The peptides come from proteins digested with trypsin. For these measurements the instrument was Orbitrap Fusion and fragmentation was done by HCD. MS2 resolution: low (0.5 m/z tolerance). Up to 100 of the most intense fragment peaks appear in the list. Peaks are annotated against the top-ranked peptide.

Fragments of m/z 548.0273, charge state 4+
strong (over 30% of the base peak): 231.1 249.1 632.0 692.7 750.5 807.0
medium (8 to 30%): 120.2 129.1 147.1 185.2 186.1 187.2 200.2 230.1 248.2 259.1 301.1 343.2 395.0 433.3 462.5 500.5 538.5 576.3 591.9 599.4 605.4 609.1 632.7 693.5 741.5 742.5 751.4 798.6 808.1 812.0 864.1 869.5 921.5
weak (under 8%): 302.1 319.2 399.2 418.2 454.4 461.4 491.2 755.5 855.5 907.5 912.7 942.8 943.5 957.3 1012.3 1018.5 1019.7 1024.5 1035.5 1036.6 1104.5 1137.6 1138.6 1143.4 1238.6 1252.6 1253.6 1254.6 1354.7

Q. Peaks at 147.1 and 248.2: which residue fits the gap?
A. Gap: 101.1 | Match: threonine (T) | Residue mass: 101.0

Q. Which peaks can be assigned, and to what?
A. 147.1 (y1); 248.2 (y2); 907.5 (y7); 454.4 (y7++); 591.9 (y9++); 395.0 (y9+++); 433.3 (y10+++); 692.7 (y11++); 462.5 (y11+++); 750.5 (y12++); 807.0 (y13++); 538.5 (y13+++); 864.1 (y14++); 576.3 (y14+++); 921.5 (y15++); 957.3 (y16++); 129.1 (y1-H2O); 230.1 (y2-H2O); 231.1 (y2-NH3); 343.2 (y3-H2O); 741.5 (y12-H2O++); 912.7 (y15-H2O++); 259.1 (b2-H2O); 1137.6 (b10-NH3); 249.1 (a2); 120.2 (imm(F)); 1138.6 (b10-NH3 13C)

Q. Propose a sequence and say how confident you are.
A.
#1 EFADNLDSDFKVRQYLTK [confident]